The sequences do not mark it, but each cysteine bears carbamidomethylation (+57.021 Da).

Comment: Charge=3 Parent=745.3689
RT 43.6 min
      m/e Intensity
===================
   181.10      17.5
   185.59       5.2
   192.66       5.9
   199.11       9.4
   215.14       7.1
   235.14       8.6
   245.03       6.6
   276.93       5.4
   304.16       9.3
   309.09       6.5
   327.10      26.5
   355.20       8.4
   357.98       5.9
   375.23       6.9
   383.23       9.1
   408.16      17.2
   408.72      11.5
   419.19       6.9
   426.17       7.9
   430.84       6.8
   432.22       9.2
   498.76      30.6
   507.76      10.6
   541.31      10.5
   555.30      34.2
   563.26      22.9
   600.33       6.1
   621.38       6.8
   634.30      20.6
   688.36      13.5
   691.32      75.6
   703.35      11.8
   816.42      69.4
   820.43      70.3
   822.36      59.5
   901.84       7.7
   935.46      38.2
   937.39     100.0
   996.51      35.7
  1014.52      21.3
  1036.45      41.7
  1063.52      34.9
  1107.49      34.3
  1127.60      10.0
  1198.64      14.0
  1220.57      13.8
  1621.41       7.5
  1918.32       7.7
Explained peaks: y(2) +ER (304.16); y(3) +Q (432.22); y(4) +M (563.26); y(5) +A (634.30); y(6) +G (691.32); y(7) +M (822.36); y(8) +D (937.39); y(9) +V (1036.45); y(10) +A (1107.49); y(11) +L (1220.57); b(7) (688.36); b(8) +Q (816.42); b(10) +PT (1014.52); b(11) +L (1127.60); b(12) +A (1198.64); b(10)-H2O (996.51); PT-H2O internal (181.10); PT internal (199.11); TL internal (215.14); PSAV internal (355.20); PTLA internal (383.23)
Peptide call: IPSAVGYQPTLAVDMGAMQER, confident, 98%
Bond coverage: 12 of 20
Organism: Chaetomium thermophilum
Precursor neutral mass: 2233.085 Da
Order not shown by the fragments: I1-Y7, P9-T10, E20-R21

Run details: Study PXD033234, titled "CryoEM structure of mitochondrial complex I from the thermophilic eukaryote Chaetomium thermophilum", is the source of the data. Sample origin: Thermochaetoides thermophila. Peptides were generated by digestion with trypsin. Note that the data were acquired on Orbitrap Fusion Lumos with HCD fragmentation.